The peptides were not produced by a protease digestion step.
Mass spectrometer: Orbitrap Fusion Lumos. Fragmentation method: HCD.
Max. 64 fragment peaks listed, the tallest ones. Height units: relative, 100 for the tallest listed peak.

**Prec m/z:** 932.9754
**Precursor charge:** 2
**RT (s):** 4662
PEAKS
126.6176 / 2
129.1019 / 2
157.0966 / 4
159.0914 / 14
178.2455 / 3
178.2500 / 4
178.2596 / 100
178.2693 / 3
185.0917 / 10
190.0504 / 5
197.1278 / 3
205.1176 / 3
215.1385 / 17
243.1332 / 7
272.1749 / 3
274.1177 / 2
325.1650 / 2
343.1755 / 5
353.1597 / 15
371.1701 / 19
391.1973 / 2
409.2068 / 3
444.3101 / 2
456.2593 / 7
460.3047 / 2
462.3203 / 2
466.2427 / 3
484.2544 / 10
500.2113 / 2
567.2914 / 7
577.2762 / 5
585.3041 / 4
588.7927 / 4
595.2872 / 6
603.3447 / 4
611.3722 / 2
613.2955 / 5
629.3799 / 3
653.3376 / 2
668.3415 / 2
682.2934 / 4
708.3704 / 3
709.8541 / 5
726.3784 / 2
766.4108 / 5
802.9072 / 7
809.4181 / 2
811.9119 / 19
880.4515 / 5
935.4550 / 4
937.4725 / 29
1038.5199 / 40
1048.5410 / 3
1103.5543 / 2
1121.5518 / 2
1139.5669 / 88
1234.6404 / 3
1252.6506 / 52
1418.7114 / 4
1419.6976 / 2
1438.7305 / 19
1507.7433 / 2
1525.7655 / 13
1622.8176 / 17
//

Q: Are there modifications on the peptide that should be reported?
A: No reportable modification.

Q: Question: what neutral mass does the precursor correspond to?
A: By the relation M = (m/z − 1.00728) × 2, M is 1863.936 Da.

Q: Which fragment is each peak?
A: 1139.5669 [y10], 1252.6506 [y11], 1038.5199 [y9], 937.4725 [y8], 371.1701 [int PSW], 811.9119 [y14++], 1438.7305 [y12], 215.1385 [a2], 1622.8176 [y14], 353.1597 [int PSW-H2O], 159.0914 [immonium W], 1525.7655 [y13], 185.0917 [int PS], 484.2544 [int LPSW], 243.1332 [b2], 802.9072 [y14-H2O++], 595.2872 [b5-H2O], 766.4108 [y6], 880.4515 [y7], 709.8541 [b12++], 613.2955 [b5], 157.0966 [int PS-CO], 585.3041 [a5], 1418.7114 [b12], 603.3447 [y5], 205.1176 [y2], 708.3704 [b6-H2O], 1234.6404 [y11-H2O], 409.2068 [b4-H2O], 1121.5518 [y10-H2O], 809.4181 [b7-H2O], 274.1177 [int SW], 726.3784 [b6], 1507.7433 [y13-H2O]

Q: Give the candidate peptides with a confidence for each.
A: ELPSWLTTGNYRIESV
Match confidence: very strong, 99%
Alternative assignments: none in contention

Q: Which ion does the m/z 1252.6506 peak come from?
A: The ion y11 accounts for m/z 1252.6506: the last 11 residues (LTTGNYRIESV), charge 1+.

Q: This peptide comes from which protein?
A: Ganglioside GM2 activator (GM2A, P17900), residues 158 to 173.